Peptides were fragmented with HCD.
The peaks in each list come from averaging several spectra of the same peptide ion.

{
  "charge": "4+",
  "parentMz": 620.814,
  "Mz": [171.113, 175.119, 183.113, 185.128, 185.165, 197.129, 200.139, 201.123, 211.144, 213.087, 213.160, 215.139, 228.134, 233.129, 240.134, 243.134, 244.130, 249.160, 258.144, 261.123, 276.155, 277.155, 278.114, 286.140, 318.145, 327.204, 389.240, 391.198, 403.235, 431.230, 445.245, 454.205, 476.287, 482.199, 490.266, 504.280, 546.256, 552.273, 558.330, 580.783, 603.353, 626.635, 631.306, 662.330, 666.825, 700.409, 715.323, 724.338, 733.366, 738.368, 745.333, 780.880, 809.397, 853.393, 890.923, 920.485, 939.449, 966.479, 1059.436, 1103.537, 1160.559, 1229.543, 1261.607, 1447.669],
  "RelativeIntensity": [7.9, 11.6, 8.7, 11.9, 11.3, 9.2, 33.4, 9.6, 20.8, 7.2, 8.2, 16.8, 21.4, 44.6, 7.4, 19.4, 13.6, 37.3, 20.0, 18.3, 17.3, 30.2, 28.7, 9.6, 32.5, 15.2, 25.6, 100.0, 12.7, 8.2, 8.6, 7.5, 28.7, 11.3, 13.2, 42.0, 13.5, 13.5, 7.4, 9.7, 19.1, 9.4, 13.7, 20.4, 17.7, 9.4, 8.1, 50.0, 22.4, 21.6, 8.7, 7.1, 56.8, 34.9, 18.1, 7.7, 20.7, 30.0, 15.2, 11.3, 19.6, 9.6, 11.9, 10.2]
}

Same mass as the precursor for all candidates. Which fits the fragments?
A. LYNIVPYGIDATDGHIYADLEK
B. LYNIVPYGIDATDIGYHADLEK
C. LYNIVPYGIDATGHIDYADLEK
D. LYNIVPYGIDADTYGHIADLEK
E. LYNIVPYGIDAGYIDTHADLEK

Option C.

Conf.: 99%
Fragment annotation:
int GI 171.113
int IV-CO 185.165
int VP 197.129
int NI-CO 200.139
int IV 213.160
int LE-CO 215.139
int NI 228.134
int PY-CO 233.129
int LE 243.134
a2 249.160
y2-H2O 258.144
int PY 261.123
y2 276.155
b2 277.155
int YN 278.114
int GID 286.140
int PYG 318.145
int NIV 327.204
y3 389.240
b3 391.198
int PYGI 431.230
a4 476.287
int YNIV 490.266
b4 504.280
int PYGID 546.256
y9++ 552.273
y10++ 580.783
b5 603.353
y17+++ 626.635
y11++ 631.306
y12++ 666.825
b6 700.409
y13++ 724.338
y6 738.368
y14++ 780.880
y15++ 809.397
y7 853.393
y16++ 890.923
b8 920.485
y17++ 939.449
y8 966.479
y9 1103.537
y10 1160.559
y11 1261.607
y13 1447.669